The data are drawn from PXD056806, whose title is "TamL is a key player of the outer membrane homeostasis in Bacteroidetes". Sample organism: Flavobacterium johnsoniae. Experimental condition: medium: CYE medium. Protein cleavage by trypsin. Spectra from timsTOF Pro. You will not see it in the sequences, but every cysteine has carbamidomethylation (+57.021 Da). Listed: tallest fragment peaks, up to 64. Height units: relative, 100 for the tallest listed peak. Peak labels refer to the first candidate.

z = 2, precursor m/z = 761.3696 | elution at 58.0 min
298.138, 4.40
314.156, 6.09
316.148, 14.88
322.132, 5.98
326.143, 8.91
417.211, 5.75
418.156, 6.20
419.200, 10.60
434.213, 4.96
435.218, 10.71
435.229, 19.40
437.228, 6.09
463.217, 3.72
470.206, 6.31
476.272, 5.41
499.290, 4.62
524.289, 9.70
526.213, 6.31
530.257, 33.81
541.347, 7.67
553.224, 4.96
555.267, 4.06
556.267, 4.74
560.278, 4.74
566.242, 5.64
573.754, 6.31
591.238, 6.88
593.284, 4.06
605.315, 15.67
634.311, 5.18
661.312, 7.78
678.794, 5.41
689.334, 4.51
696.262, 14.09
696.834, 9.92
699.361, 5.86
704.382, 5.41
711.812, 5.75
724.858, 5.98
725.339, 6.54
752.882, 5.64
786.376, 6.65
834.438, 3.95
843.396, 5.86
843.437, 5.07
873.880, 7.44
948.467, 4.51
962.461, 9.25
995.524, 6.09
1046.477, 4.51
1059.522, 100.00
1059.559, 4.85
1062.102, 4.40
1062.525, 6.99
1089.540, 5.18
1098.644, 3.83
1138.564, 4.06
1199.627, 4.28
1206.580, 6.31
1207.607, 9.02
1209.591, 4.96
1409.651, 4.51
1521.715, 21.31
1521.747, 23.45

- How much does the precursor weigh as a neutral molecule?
  (m/z − 1.00728) × 2 = 1520.725 Da.

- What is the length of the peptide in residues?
  It contains 13 residues.

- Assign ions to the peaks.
  y9+ (1059.522) | y9++ (530.257) | y5+ (605.315) | b3+ (316.148) | y8+ (962.461) | y11++ (661.312) | y10+ (1206.580) | y7++ (417.211) | y4+ (476.272) | y6+ (704.382) | b5+ (560.278) | b9+ (1046.477) | b3-H2O+ (298.138) | b4+ (463.217)

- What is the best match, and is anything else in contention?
  ISDFPEEVEISEK - near certain